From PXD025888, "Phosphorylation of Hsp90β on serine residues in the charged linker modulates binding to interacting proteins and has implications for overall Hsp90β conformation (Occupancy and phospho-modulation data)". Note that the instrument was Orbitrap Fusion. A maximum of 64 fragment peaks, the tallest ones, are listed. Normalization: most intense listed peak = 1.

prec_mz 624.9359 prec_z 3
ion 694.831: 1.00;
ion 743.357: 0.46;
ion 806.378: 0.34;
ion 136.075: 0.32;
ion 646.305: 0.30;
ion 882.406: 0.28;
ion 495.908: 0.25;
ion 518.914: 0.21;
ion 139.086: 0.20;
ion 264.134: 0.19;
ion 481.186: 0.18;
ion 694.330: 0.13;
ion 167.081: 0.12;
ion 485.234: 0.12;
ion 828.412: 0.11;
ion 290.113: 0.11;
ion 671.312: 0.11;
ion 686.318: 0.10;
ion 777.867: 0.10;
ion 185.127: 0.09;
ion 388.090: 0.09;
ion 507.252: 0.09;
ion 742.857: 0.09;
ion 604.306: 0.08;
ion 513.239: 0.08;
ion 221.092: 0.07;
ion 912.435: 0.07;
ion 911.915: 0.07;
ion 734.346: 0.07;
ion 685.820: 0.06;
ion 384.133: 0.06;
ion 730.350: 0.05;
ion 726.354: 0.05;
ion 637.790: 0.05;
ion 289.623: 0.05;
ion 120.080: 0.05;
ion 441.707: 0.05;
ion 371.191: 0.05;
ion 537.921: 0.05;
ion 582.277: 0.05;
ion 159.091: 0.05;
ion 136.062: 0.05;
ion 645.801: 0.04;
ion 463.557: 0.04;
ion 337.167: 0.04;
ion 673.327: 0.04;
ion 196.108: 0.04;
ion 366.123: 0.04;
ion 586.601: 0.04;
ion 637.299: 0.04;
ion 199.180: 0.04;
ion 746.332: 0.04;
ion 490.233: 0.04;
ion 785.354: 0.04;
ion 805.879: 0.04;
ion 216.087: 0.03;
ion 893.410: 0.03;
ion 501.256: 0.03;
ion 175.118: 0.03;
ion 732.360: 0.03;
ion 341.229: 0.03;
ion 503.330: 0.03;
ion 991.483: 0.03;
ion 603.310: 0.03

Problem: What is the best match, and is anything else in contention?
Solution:
- YGS(+79.97)PPQR(+10.01)DPNWNGER(+10.01) 99%

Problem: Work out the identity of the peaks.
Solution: 136.08 Imm-Y; 159.09 Imm-W; 185.13 y1; 221.09 b2; 290.11 b3-H3PO4; 371.19 y3; 388.09 b3; 441.71 y7^2; 485.23 y4; 495.91 y12^3; 507.25 internal PQR(+10.01)D; 582.28 y9^2; 604.31 internal PPQR(+10.01)D; 637.30 y10-H2O^2; 637.79 y10-NH3^2; 645.80 b11-H3PO4^2; 646.31 y10^2; 671.31 y5; 685.82 y11-H2O^2; 686.32 y11-NH3^2; 694.83 y11^2; 734.35 y12-H2O^2; 743.36 y12^2; 777.87 y13-H3PO4^2; 785.35 y6; 806.38 y14-H3PO4^2; 882.41 y7; 893.41 b8-H3PO4